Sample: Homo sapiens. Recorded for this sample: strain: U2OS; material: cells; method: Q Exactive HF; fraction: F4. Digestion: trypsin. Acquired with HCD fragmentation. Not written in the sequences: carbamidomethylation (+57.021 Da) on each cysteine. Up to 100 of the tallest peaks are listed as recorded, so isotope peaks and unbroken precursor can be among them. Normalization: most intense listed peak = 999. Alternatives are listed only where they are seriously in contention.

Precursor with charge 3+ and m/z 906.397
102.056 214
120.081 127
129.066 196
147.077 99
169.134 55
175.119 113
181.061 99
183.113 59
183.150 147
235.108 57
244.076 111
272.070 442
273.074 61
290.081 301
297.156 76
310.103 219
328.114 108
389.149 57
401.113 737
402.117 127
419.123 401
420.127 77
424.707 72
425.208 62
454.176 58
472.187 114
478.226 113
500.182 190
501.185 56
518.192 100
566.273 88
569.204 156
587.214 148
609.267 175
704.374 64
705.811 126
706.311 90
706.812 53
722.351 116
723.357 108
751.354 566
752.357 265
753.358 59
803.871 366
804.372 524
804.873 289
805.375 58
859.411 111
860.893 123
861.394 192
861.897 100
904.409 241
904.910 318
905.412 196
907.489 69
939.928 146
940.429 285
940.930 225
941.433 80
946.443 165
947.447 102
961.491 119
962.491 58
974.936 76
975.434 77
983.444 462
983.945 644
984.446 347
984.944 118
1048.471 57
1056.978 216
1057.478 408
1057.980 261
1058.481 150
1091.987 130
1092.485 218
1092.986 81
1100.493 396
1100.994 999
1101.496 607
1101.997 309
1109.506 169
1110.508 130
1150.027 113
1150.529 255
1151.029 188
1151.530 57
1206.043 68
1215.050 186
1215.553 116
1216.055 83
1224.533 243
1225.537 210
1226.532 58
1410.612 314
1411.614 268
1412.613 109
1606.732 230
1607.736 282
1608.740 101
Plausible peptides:
- ECEVSFSASNPVWDYSHLMSSER, 99%
Modified residues: only the fixed ones
Molecular formula: C116H169N31O41S2
Theoretical neutral mass: 2716.1534 Da
Share of listed intensity explained: 82%
Bonds covered: 18 of 22
Protein match: PWWP domain-containing DNA repair factor 3B (PWWP3B, Q5H9M0)
Location: 316-338
Ions assigned:
ion	m/z
y1+	175.119
y4+	478.226
y5+	609.267
y6+	722.351
y7+	859.411
y8+	946.443
y9+	1109.506
y10+	1224.533
y11+	1410.612
y11++	705.811
y13+	1606.732
y13++	803.871
y14++	860.893
y15++	904.409
y16++	939.928
y17++	983.444
y18++	1056.978
y19++	1100.493
y20++	1150.027
b2+	290.081
b3+	419.123
b4+	518.192
y9-NH3+	1092.485
y17-NH3++	974.936
y18-NH3++	1048.471
y19-NH3++	1091.987
y21-NH3++	1206.043
b2-H2O+	272.070
b3-H2O+	401.113
b4-H2O+	500.182
b5-H2O+	587.214
a1+	102.056
int. SF	235.108
int. CEV	389.149
imm(F)	120.081
b2-H2O+ M+1	273.074
b3-H2O+ M+1	402.117
b3+ M+1	420.127
b4-H2O+ M+1	501.185
y11++ M+1	706.311
y11++ M+2	706.812
y6+ M+1	723.357
y13++ M+1	804.372
y13++ M+2	804.873
y13++ M+3	805.375
y14++ M+1	861.394
y14++ M+2	861.897
y15++ M+1	904.910
y15++ M+2	905.412
y16++ M+1	940.429
y16++ M+2	940.930
y16++ M+3	941.433
y8+ M+1	947.447
y17-NH3++ M+1	975.434
y17++ M+1	983.945
y17++ M+2	984.446
y17++ M+3	984.944
y18++ M+1	1057.478
y18++ M+2	1057.980
y18++ M+3	1058.481
y19++ M+1	1100.994
y19++ M+2	1101.496
y19++ M+3	1101.997
y9+ M+1	1110.508
y20++ M+1	1150.529
y20++ M+2	1151.029
y20++ M+3	1151.530
y10+ M+1	1225.537
y10+ M+2	1226.532
y11+ M+1	1411.614
y11+ M+2	1412.613
y13+ M+1	1607.736
y13+ M+2	1608.740